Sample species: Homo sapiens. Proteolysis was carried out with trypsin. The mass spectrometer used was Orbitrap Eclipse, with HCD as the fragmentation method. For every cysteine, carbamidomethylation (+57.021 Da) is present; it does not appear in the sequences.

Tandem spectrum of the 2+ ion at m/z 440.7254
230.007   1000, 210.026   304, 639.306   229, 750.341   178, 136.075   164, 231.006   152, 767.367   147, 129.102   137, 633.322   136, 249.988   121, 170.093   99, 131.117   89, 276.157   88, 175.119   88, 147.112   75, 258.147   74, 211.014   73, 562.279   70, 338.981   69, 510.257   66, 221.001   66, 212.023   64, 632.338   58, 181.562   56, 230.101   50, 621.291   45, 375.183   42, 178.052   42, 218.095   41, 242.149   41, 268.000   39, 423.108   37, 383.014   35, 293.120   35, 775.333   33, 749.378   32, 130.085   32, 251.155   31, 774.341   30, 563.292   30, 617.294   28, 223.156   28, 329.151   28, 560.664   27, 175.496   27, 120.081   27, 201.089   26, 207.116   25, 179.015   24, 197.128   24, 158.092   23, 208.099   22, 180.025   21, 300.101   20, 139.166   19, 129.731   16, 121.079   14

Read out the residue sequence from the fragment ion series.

With m/z 440.7254 and charge 2+, the precursor has a neutral mass of 879.436 Da.

y ions read from the C-terminal end; the starting point is water plus a proton (19.018):
y1 147.112: +128.094 = K
y2 276.157: +129.045 = E
y4 510.257: +234.100 = a gap, perhaps A + Y, or F + S, or H + P
y5 639.306: +129.049 = E
y6 767.367: +128.061 = Q
What is left from the last y ion to MH+: 113.08 = L/I

What the steps support is LQE<gap 234.100>EK; they leave the rest open. Read L as L or I.

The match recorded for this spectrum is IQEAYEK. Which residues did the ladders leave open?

234.100: AY, 234.100 by calculation
Peptide mass: 879.434 Da (calculated).

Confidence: almost certain
Peak identities: 129.102 y1-H2O; 130.085 y1-NH3; 136.075 Y immonium; 147.112 y1; 242.149 b2; 258.147 y2-H2O; 276.157 y2; 375.183 y6-H2O(2+); 510.257 y4; 621.291 y5-H2O; 639.306 y5; 750.341 y6-NH3; 767.367 y6